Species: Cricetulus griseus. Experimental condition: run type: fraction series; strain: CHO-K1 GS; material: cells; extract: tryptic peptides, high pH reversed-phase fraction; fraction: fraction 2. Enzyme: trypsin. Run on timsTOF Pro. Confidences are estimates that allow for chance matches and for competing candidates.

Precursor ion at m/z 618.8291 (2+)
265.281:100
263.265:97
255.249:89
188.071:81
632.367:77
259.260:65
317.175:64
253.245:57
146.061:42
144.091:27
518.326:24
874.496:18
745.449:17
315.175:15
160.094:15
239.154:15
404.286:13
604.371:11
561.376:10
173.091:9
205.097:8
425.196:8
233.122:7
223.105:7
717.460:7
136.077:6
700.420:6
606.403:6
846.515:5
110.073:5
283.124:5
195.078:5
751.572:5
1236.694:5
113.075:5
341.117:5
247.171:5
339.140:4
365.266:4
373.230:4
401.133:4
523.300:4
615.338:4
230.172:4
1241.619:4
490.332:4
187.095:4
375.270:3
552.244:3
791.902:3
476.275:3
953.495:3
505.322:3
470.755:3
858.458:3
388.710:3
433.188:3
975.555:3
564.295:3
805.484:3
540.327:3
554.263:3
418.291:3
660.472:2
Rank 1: [TMTpro]-VNNIETGW, probability 99%
Modifications: a TMTpro tag on the N-terminus | Formula: C49[13C]7H86N12[15N]2O17 | Calculated mass: 1235.6471 Da | Precursor error: -2.8 ppm | Bond coverage: 7 of 7 | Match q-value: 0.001 | Neutral mass: 1235.644 Da | Order not fixed by the main ion series: none
Fragment ions: 205.097 [y(1)]; 404.286 [b(1)]; 490.332 [a(2)]; 518.326 [b(2)]; 604.371 [a(3)]; 615.338 [b(3)-NH3]; 632.367 [b(3)]; 717.460 [a(4)]; 745.449 [b(4)]; 874.496 [b(5)]; 975.555 [b(6)]